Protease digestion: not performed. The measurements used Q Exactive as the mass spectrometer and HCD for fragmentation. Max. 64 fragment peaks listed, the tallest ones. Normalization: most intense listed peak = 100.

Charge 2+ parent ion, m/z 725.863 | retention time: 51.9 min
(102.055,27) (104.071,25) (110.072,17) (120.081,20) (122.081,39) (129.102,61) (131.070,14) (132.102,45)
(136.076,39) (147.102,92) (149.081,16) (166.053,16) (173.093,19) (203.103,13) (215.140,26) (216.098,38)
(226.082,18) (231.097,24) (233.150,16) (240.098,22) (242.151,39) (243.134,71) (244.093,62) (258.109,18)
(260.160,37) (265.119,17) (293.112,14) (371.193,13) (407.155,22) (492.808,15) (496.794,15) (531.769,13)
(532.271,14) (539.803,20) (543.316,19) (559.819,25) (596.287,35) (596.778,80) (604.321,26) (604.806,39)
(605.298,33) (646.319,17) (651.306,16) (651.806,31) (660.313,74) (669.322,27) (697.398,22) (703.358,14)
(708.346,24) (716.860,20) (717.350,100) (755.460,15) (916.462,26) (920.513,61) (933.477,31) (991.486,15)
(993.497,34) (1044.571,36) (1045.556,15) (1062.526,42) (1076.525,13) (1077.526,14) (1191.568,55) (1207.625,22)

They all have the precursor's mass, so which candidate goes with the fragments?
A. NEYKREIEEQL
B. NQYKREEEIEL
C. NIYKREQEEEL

A fits best.

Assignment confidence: 99%
Fragment matches:
E immonium: 102.055
y1+: 132.102
Y immonium: 136.076
a2+: 216.098
b2-H2O+: 226.082
EQ-H2O internal: 240.098
y2-H2O+: 242.151
y2-NH3+: 243.134
b2+: 244.093
EQ internal: 258.109
y2+: 260.160
EY-CO internal: 265.119
EY internal: 293.112
y3-H2O+: 371.193
b3+: 407.155
b8++: 531.769
b8++ 13C: 532.271
b9++: 596.287
y9++: 604.321
b10-H2O++: 651.306
b10-NH3++: 651.806
b10++: 660.313
parent-H2O++: 716.860
parent-NH3++: 717.350
y7+: 916.462
b7+: 933.477
y8+: 1044.571
b8+: 1062.526
b9+: 1191.568
y9+: 1207.625